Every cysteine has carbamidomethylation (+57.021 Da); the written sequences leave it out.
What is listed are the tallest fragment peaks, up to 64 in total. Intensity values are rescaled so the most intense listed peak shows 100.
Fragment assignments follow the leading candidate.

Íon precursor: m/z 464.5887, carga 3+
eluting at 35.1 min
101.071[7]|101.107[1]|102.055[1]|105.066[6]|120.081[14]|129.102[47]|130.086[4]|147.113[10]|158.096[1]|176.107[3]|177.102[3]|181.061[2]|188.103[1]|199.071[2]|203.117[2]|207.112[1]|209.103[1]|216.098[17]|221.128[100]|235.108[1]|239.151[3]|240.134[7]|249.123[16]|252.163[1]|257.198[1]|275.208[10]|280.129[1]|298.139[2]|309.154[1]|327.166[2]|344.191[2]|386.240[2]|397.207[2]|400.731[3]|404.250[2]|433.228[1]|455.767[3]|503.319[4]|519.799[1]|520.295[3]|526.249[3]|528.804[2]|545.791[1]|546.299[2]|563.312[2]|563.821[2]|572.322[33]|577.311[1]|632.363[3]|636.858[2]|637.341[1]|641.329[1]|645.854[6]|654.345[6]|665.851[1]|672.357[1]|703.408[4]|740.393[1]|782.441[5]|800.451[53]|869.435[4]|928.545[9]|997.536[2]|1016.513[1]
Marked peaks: 147.113 is y1 +K | 275.208 is y2 +K | 404.250 is y3 +E | 503.319 is y4 +V | 252.163 is y4++ | 632.363 is y5 +E | 800.451 is y7 +PA | 400.731 is y7++ | 928.545 is y8 +K | 528.804 is y9++ +Q | 572.322 is y10++ +S | 645.854 is y11++ +F | 249.123 is b2 +TF | 129.102 is y1-H2O | 130.086 is y1-NH3 | 257.198 is y2-H2O | 386.240 is y3-H2O | 782.441 is y7-H2O | 455.767 is y8-H2O++ | 519.799 is y9-H2O++ | 520.295 is y9-NH3++ | 563.312 is y10-H2O++ | 637.341 is y11-NH3++ | 221.128 is a2 | 188.103 is int. SQ-CO | 207.112 is int. FS-CO | 216.098 is int. SQ | 235.108 is int. FS | 280.129 is int. PAE-H2O | 298.139 is int. PAE | 344.191 is int. SQK | 397.207 is int. PAEV | 526.249 is int. PAEVE | 654.345 is int. PAEVEK | 101.071 is imm Q | 101.107 is imm K | 102.055 is imm E | 120.081 is imm F
Proposed sequence: TFSQKPAEVEKK - 0.99
Modified residues: none
Formula: C62H102N16O20
Theoretical neutral mass: 1390.7456 Da
Precursor mass error: -1.0 ppm
Cleavages seen: 10 of 11
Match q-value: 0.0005
Neutral mass: 1390.744 Da

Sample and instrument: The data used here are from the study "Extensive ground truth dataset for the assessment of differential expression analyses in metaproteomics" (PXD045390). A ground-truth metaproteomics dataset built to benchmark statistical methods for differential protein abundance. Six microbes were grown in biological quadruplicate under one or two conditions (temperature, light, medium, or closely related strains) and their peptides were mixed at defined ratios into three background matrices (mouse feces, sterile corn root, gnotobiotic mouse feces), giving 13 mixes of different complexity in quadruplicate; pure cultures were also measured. FASP (pure cultures, matrix 1) or S-Trap (matrices 2, 3) lysis and tryptic digestion, C18 desalting; peptides mixed at defined ratios; 1 µg on 75 cm C18 nanoLC, 140 min gradient, Orbitrap Exploris 480 DDA top15. Proteolysis was carried out with trypsin. Instrument: Orbitrap Exploris 480 (fragmentation by HCD).